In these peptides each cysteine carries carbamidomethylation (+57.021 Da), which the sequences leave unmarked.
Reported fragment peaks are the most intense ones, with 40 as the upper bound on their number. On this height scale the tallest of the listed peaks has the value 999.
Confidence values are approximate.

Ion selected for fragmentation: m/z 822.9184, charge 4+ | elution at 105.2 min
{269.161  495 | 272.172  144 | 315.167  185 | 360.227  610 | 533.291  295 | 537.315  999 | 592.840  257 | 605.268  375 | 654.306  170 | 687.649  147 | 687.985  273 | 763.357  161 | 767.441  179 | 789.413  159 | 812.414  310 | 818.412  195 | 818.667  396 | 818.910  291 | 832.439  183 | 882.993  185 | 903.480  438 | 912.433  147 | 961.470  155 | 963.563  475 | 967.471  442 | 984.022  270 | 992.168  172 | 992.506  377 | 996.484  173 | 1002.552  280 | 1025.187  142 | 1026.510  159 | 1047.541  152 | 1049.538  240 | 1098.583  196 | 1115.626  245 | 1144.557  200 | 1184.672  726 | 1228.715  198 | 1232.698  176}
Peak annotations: 832.439 y(7), 903.480 y(8) +A, 1002.552 y(9) +V, 1115.626 y(10) +I, 1228.715 y(11) +L, 882.993 y(16)^2, 984.022 y(18)^2 +SD, 992.168 y(26)^3, 1025.187 y(27)^3 +V, 315.167 b(3) +[Carbamyl]-TAV, 605.268 b(10)^2, 687.649 b(18)^3, 818.412 prec-H2O^4, 818.667 prec-NH3^4, 687.985 b(18)^3+i, 818.910 prec-NH3^4+i, 992.506 y(26)^3+i
Ranking: {"[Carbamyl]-TAVIDHHNYDISDLGQHTLIVADTENLLK": 0.90}
Elemental formula: C143H226N40O49 | Calculated monoisotopic mass: 3287.6422 Da | Mass error: +0.7 ppm | Cleavages seen: 10 of 28 | From protein: Dolichyl-diphosphooligosaccharide--protein glycosyltransferase 48 kDa subunit (DDOST, P39656) | Taxon: Homo sapiens

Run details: This sample is of Homo sapiens origin. Conditions of this sample: strain: U2OS; treatment: hydroxyurea; time: 2 h; extract: His10-SUMO-2 conjugate purification (denaturing). Enzyme used for proteolysis: trypsin. Fragmented using HCD.